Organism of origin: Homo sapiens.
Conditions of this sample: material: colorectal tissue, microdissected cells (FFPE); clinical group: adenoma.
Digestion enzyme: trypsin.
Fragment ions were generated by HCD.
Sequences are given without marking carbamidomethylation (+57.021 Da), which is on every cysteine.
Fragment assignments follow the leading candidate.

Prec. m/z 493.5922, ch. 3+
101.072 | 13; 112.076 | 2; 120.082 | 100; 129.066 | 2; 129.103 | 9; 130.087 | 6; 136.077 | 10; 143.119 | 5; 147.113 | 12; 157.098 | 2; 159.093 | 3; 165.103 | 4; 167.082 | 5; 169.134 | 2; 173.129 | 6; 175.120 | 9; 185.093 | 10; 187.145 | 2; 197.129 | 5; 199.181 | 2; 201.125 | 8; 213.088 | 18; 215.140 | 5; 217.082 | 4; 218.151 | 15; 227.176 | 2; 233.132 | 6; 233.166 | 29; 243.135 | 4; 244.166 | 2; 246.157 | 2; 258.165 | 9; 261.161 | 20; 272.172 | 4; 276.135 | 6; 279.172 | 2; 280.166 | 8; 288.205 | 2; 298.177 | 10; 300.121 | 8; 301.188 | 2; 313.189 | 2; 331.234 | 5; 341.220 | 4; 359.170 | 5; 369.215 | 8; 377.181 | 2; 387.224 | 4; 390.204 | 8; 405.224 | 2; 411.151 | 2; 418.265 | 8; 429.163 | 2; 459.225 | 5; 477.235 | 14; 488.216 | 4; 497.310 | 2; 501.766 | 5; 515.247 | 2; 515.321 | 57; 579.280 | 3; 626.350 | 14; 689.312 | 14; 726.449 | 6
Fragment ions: 101.07 immonium Q, 120.08 immonium F, 129.10 y1-H2O, 130.09 y1-NH3, 147.11 y1, 157.10 internal SP-CO, 167.08 internal SP-H2O, 185.09 internal SP, 201.13 y2-NH3, 213.09 internal PD, 215.14 internal LE-CO, 217.08 internal ES, 218.15 y2, 233.17 a2, 243.14 internal LE, 258.17 y5++, 261.16 b2, 276.14 internal FQ, 280.17 internal PSI-H2O, 298.18 internal PSI, 300.12 internal SPD, 313.19 y6-H2O++, 331.23 y3, 369.22 internal PSIA, 390.20 b3, 418.27 y4, 429.16 internal ESPD, 459.23 b4-H2O, 477.24 b4, 488.22 internal PDFQ, 497.31 y5-H2O, 501.77 y9++, 515.32 y5, 626.35 y6-NH3, 689.31 b6
Best hit: FLESPDFQPSIAK (prob. 0.99)
Modified residues: none | Error: +6.4 ppm | Intensity explained: 81% | Bond coverage: 9 of 12 | Organism: Homo sapiens | Order not shown by the fragments: F1-L2, P5-D6, F7-Q8